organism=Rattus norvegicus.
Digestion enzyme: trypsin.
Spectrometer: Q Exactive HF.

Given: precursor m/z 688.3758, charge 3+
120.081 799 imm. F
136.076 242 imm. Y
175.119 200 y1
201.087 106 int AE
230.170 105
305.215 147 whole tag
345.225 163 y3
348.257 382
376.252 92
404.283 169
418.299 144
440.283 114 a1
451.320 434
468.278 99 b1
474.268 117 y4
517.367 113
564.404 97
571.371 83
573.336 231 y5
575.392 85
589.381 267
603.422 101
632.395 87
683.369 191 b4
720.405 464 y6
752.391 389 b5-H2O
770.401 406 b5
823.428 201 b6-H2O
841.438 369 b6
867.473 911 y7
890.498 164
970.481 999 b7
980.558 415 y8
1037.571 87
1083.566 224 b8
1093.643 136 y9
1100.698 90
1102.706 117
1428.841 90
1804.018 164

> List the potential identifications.
[+304.2071]-YTGGSAELLFFVEGLR (prob. 99%)

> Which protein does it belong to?
Protein-arginine deiminase type-2 (Padi2, P20717), residues 241 to 256.